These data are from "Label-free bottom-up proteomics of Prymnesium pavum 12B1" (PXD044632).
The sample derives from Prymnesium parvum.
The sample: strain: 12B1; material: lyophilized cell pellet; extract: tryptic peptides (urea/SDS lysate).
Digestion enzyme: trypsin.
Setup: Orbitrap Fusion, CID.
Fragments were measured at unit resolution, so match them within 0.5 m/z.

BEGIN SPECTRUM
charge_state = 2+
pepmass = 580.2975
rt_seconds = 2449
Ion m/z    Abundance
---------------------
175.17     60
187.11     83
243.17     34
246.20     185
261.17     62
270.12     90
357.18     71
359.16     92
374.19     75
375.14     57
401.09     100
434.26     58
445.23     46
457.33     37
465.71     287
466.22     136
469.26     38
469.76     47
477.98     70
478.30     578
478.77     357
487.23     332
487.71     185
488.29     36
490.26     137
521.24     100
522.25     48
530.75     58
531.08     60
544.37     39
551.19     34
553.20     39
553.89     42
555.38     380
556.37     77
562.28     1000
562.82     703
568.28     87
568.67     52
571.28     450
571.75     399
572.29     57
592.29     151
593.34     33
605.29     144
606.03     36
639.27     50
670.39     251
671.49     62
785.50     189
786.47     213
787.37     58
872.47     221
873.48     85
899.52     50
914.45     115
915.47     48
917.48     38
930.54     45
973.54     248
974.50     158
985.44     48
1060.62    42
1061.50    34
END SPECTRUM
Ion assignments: y1 (175.17), y2 (246.20), y3 (359.16), y5 (555.38), y6 (670.39), y7 (785.50), y8 (872.47), y9 (973.54), y9(2+) (487.23), y10 (1060.62), y10(2+) (530.75), b2 (187.11), b5 (490.26), b6 (605.29), b9 (914.45), b10 (985.44), y9-18(2+) (478.30), b3-18 (270.12), b4-18 (357.18), prec-18(2+) (571.28), y5+i (556.37), y6+i (671.49), y8+i (873.48), b9+i (915.47), y9+i (974.50), y10+i (1061.50)
Call: VSTSDDPVIAR
Certainty: 0.99
Mods: none
Chemical formula: C48H82N14O19
Error: -6.6 ppm
Explained intensity: 46%
Bonds covered: 9 of 10
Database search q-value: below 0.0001
Taxon: Prymnesium parvum
Measured neutral mass: 1158.580 Da